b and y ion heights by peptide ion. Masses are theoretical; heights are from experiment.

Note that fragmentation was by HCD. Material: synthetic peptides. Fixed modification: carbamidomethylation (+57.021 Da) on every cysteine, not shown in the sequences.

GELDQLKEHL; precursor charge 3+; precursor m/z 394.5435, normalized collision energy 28
132.10 596 y1
187.07 363 b2
263.65 20 y4²⁺
269.16 188 y2
320.19 39 y5²⁺
384.22 156 y6²⁺
398.20 139 y3
441.74 999 y7²⁺
498.28 771 y8²⁺
526.30 410 y4
639.38 337 y5
767.44 119 y6
882.47 247 y7

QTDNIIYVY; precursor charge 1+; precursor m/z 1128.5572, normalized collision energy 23
230.11 13 b2
281.15 15 y2
345.14 23 b3
444.21 171 y3
459.18 109 b4
557.30 228 y4
572.27 663 b5
670.38 11 y5
685.35 858 b6
784.42 48 y6
848.41 576 b7
899.45 5 y7
947.48 999 b8

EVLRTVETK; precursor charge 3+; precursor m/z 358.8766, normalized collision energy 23
147.11 149 y1
189.11 4 y3²⁺
229.12 21 b2
238.64 12 y4²⁺
248.16 366 y2
289.16 9 y5²⁺
300.18 5 b5²⁺
367.21 999 y6²⁺
377.20 316 y3
423.76 846 y7²⁺
473.29 84 y8²⁺
476.27 96 y4
498.30 4 b4
577.32 123 y5
599.35 114 b5
698.42 12 b6

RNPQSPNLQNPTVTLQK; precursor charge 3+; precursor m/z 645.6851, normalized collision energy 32
147.11 122 y1
248.63 24 b4²⁺
271.15 200 b2
275.17 94 y2
292.15 50 b5²⁺
340.68 19 b6²⁺
368.20 13 b3
388.26 108 y3
393.74 300 y7²⁺
397.70 126 b7²⁺
450.76 20 y8²⁺
454.24 349 b8²⁺
489.30 323 y4
496.26 372 b4
518.27 64 b9²⁺
575.29 64 b10²⁺
583.29 782 b5
588.37 146 y5
676.88 29 y12²⁺
680.35 13 b6
689.42 146 y6
774.40 10 b14²⁺
786.47 947 y7
794.39 999 b7
900.51 420 y8
907.47 269 b8
1028.57 111 y9
1035.53 168 b9
1141.66 20 y10
1149.58 123 b10

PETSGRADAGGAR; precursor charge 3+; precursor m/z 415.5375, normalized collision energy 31
175.12 103 y1
227.10 132 b2
360.20 41 y4
415.71 66 y9²⁺
431.24 164 y5
459.23 89 y10²⁺
509.75 815 y11²⁺
546.26 46 y6
574.28 999 y12²⁺

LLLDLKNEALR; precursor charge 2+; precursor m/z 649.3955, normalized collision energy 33
175.12 341 y1
227.18 798 b2
359.24 125 y3
422.26 342 y7²⁺
455.29 326 b4
479.77 331 y8²⁺
488.28 107 y4
536.31 942 y9²⁺
592.85 530 y10²⁺
602.33 661 y5
730.42 771 y6
843.50 718 y7
958.53 999 y8
1071.62 914 y9

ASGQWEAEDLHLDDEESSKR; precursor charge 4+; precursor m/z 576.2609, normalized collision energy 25
159.08 315 b2
175.12 28 y1
216.10 26 b3
239.14 55 y4²⁺
303.21 7 y2
303.66 55 y5²⁺
344.16 202 b4
368.19 48 y6²⁺
390.25 19 y3
405.86 45 y10³⁺
425.70 32 y7²⁺
443.55 211 y11³⁺
477.28 65 y4
481.90 61 y12³⁺
483.21 39 y8²⁺
524.91 69 y13³⁺
530.24 102 b5
539.75 115 y9²⁺
548.59 451 y14³⁺
591.60 290 y15³⁺
606.32 34 y5
608.28 125 y10²⁺
612.77 11 b11²⁺
653.63 999 y16³⁺
659.28 25 b6
664.83 116 y11²⁺
696.32 58 y17³⁺
709.97 169 b19³⁺
715.32 214 y18³⁺
722.34 135 y12²⁺
730.32 7 b7
735.36 26 y6
744.33 81 y19³⁺
784.34 9 b14²⁺
786.86 185 y13²⁺
822.38 680 y14²⁺
848.86 13 b15²⁺
850.39 19 y7
886.90 348 y15²⁺
965.42 29 y8
974.39 23 b9
979.94 371 y16²⁺
1078.50 25 y9
1215.56 9 y10

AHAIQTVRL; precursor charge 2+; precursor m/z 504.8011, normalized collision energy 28
132.10 130 y1
209.10 685 b2
280.14 313 b3
365.23 37 y6²⁺
393.22 59 b4
439.25 59 b8²⁺
469.28 313 y8²⁺
488.32 73 y4
616.38 239 y5
729.46 386 y6
800.50 999 y7

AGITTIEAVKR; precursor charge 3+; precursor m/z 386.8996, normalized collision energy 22
129.07 64 b2
175.12 19 y1
237.16 11 y4²⁺
242.15 43 b3
301.68 12 y5²⁺
303.21 15 y2
343.20 22 b4
358.23 97 y6²⁺
402.28 19 y3
408.75 256 y7²⁺
459.27 999 y8²⁺
473.32 60 y4
515.82 197 y9²⁺
544.33 460 y10²⁺
602.36 148 y5
715.45 100 y6
816.49 44 y7
917.54 31 y8